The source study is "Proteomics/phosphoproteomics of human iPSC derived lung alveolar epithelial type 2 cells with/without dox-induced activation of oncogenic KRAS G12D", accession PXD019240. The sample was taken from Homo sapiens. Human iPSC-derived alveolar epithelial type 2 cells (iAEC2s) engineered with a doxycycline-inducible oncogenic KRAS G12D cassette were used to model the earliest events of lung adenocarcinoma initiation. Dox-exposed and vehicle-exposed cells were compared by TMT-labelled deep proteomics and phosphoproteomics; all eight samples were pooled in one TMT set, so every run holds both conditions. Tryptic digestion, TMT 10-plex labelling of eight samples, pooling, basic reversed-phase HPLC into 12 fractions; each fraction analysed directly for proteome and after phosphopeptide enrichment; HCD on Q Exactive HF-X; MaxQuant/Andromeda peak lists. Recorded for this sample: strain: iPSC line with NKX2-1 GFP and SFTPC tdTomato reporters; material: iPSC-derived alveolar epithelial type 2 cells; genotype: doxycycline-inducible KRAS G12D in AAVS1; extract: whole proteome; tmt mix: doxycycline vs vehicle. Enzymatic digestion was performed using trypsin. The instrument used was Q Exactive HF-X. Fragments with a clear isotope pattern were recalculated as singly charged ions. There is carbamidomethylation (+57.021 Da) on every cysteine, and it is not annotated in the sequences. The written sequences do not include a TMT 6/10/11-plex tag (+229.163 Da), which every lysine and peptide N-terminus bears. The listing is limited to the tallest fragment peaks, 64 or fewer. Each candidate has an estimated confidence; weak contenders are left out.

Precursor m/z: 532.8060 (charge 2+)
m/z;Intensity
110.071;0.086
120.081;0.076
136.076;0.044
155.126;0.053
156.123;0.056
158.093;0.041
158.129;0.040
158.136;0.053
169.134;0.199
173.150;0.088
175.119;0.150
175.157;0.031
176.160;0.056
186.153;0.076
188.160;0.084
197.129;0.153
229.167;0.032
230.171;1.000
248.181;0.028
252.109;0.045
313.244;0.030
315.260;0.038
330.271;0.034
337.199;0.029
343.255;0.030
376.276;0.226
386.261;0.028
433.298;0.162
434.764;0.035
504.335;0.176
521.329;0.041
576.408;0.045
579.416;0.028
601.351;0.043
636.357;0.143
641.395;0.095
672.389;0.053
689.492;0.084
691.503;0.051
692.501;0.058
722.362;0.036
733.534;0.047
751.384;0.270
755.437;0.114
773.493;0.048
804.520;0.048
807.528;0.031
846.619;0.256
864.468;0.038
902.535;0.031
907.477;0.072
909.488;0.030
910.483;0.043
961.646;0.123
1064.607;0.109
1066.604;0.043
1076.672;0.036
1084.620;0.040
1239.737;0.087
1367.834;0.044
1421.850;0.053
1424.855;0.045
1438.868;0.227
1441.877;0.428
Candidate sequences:
1. IGNSAFAR (90%)
Modified residues: only the fixed ones; Chemical formula: C44[13C]4H78N13[15N]O13; Precursor mass error: -0.3 ppm; Backbone bonds with an ion: 4 of 7; Protein: Vam6/Vps39-like protein (VPS39, Q96JC1); Position in protein: 859-866; Protein's organism: Homo sapiens; Precursor neutral mass: 1063.597 Da
Fragment annotation: [(230.17, "tag ion"), (175.12, "y1"), (1064.61, "p"), (120.08, "imm F"), (672.39, "b5"), (601.35, "b4"), (158.09, "y1-NH3"), (315.26, "a1"), (722.36, "y7"), (343.26, "b1")]